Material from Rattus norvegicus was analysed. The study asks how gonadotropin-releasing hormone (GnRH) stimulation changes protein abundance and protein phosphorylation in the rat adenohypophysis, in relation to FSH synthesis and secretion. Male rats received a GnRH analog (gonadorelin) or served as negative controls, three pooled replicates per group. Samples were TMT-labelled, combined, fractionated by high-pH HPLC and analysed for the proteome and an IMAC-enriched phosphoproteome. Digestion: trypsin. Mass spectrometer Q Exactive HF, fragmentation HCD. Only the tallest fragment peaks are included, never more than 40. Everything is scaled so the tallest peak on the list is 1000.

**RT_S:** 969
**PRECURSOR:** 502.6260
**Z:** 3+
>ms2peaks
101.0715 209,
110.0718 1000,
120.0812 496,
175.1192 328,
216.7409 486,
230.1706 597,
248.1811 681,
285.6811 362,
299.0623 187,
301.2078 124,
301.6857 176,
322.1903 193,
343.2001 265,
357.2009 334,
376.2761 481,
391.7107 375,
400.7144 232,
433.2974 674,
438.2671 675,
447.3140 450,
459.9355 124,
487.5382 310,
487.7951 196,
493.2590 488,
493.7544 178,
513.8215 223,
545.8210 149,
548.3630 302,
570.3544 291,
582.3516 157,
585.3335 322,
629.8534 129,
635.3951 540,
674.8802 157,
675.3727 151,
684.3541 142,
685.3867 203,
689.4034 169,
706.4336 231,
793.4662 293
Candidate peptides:
* [TMT6plex]-AHFQSASTAK[TMT6plex] (90%)
Theoretical neutral mass: 1504.8404 Da | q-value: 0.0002 | Residues the ladder does not order: none
Ion assignments: {"immonium H": 110.07, "b(2)": 438.27, "whole tag": 230.17, "y(4)": 635.40, "immonium F": 120.08, "y(1)": 376.28, "y(2)": 447.31, "b(5)-H2O^2+": 391.71, "b(4)^2+": 357.20, "b(3)": 585.33, "y(3)": 548.36, "y(6)": 793.47, "b(5)^2+": 400.71, "y(5)": 706.43, "immonium Q": 101.07, "y(5)-NH3": 689.40, "b(1)": 301.21}